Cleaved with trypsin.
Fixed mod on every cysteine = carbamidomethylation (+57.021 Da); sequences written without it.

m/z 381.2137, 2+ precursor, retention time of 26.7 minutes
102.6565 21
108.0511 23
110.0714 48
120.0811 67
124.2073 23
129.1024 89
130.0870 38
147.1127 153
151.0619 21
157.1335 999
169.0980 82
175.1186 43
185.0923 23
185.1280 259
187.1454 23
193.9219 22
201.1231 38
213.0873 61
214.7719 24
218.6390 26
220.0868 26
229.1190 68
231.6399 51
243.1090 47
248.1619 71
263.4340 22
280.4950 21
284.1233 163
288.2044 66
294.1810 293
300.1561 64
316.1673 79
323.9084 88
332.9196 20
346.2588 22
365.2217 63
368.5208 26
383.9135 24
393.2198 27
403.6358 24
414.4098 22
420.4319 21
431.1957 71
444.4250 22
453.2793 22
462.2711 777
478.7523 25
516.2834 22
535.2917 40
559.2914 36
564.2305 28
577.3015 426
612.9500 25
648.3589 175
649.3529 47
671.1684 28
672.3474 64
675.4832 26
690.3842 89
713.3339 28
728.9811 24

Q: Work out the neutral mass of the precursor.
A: 760.413 Da, which is the difference m/z − 1.00728 multiplied by 2.

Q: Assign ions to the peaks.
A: {"y1": 147.1127, "y2": 294.1810, "y3": 365.2217, "y4": 462.2711, "y4(2+)": 231.6399, "y5": 577.3015, "y6": 690.3842, "b2": 185.1280, "b3": 300.1561, "y1-H2O": 129.1024, "y1-NH3": 130.0870, "y5-H2O": 559.2914, "a2": 157.1335, "int. PA": 169.0980, "int. DP-CO": 185.0923, "int. LD-CO": 201.1231, "int. DP": 213.0873, "int. LD": 229.1190, "int. DPA": 284.1233, "int. PAF": 316.1673, "int. DPAF": 431.1957, "imm(F)": 120.0811}

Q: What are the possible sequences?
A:
* ALDPAFK: 0.99